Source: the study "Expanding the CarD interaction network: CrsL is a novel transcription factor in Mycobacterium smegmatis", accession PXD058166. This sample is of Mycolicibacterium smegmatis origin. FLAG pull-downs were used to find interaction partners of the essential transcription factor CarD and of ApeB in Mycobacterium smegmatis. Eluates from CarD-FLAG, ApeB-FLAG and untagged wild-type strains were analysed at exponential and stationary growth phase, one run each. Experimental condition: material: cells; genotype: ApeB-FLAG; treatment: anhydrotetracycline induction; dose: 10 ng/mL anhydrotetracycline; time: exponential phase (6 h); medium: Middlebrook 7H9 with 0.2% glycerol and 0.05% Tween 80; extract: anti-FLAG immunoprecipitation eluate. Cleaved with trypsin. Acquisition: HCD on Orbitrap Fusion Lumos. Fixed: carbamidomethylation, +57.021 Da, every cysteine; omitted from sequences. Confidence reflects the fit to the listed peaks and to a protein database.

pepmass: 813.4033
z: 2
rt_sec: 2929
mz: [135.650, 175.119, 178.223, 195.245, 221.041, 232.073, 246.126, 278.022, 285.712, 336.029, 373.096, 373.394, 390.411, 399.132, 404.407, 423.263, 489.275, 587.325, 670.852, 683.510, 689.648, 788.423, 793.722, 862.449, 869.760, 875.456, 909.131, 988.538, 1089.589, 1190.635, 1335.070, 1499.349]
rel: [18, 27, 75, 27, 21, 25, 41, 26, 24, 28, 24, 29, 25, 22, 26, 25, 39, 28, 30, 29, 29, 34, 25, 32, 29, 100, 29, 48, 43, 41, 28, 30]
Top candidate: ACGFTTLSEAVGSAVR (0.99)
PTMs: only the fixed ones; Chemical formula: C68H112N20O24S; Precursor mass error: +2.5 ppm; Intensity explained: 34%; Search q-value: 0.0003; Protein match: Dihydroorotate dehydrogenase (quinone) (pyrD, A0QZY9); Organism: Mycolicibacterium smegmatis; Precursor neutral mass: 1624.792 Da
Identified fragments: 175.119 is y1 | 232.073 is b2 | 489.275 is y5 | 788.423 is y8 | 875.456 is y9 | 988.538 is y10 | 1089.589 is y11 | 1190.635 is y12